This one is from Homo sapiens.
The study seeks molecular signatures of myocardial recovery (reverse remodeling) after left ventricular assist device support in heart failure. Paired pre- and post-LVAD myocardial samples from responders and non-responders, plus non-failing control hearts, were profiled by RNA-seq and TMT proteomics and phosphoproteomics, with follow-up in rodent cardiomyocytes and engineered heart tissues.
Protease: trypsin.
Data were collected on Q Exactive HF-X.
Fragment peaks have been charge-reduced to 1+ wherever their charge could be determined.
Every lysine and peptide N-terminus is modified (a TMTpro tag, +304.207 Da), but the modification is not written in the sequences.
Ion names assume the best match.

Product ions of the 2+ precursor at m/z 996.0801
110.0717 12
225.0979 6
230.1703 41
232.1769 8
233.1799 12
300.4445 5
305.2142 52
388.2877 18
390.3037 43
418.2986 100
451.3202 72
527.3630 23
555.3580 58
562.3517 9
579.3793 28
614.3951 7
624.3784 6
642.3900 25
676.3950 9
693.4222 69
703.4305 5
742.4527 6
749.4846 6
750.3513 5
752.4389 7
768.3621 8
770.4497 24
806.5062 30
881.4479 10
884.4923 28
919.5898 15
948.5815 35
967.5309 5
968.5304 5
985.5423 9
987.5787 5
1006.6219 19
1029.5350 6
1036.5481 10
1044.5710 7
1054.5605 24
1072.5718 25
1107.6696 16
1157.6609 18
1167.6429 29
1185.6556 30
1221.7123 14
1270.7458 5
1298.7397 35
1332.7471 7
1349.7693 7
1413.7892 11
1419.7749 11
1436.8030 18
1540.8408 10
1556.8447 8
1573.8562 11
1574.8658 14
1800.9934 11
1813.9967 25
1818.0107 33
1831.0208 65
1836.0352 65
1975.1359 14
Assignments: 110.0717 -> H immonium; 225.0979 -> internal-HS; 305.2142 -> tag ion; 390.3037 -> a1; 418.2986 -> b1; 451.3202 -> y1; 527.3630 -> a2; 555.3580 -> b2; 562.3517 -> y2-NH3; 579.3793 -> y2; 614.3951 -> a3; 624.3784 -> b3-H2O; 642.3900 -> b3; 676.3950 -> y3-NH3; 693.4222 -> y3; 742.4527 -> a4; 752.4389 -> b4-H2O; 770.4497 -> b4; 806.5062 -> y4; 884.4923 -> b5; 919.5898 -> y5; 967.5309 -> b6-H2O; 968.5304 -> b6-H2O isotope; 985.5423 -> b6; 1006.6219 -> y6; 1044.5710 -> a7; 1054.5605 -> b7-H2O; 1072.5718 -> b7; 1107.6696 -> y7; 1157.6609 -> a8; 1167.6429 -> b8-H2O; 1185.6556 -> b8; 1221.7123 -> y8; 1270.7458 -> a9; 1298.7397 -> b9; 1332.7471 -> y9-NH3; 1349.7693 -> y9; 1419.7749 -> y10-NH3; 1436.8030 -> y10; 1540.8408 -> b11; 1556.8447 -> y11-NH3; 1573.8562 -> y11; 1574.8658 -> y11 isotope
Call: LHSQNTSLINQK
Posterior probability: 99%
Not ruled out: none in contention
Modifications: only the fixed ones | Chemical formula: C74[13C]14H149N21[15N]4O26 | Theoretical neutral mass: 1990.1457 Da | Precursor mass error: -0.0 ppm | Share of listed intensity explained: 71% | Bond coverage: 11 of 11 | Precursor neutral mass: 1990.146 Da | Peptide ends: one end was not made by the enzyme | Order taken from the database: none